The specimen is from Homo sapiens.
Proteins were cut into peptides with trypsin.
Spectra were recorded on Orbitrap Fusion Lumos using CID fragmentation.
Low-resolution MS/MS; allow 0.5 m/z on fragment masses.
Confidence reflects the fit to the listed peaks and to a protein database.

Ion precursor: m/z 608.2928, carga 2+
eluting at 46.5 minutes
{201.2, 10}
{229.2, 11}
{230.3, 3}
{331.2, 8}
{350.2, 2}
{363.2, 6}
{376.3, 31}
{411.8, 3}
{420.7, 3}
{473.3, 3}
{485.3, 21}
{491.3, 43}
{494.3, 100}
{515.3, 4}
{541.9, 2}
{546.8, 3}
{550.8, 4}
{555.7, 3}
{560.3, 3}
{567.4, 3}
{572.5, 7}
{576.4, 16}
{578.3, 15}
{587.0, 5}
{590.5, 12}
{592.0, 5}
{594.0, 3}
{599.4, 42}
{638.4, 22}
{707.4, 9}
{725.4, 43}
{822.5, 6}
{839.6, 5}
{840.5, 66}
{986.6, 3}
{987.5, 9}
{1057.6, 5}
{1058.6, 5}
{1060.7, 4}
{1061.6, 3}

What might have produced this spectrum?
DLFDSM[Oxidation]DK[TMT6plex]
Match confidence: almost certain, 99%

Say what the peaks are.
201.2 [a2+]; 229.2 [b2+]; 363.2 [y4++]; 376.3 [b3+ or y1+]; 485.3 [y6-H2O++]; 491.3 [b4+ or y2+]; 494.3 [y6++]; 550.8 [y7++]; 560.3 [b5-H2O+]; 578.3 [b5+]; 599.4 [prec-H2O++]; 638.4 [y3+]; 707.4 [b6-H2O+]; 725.4 [y4+]; 840.5 [y5+]; 987.5 [y6+]

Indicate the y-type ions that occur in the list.
y3, y4, y5, y6 and y7.

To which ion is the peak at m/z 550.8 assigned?
mz=550.8; ion=y7++; description=the last 7 residues (LFDSMDK), charge 2+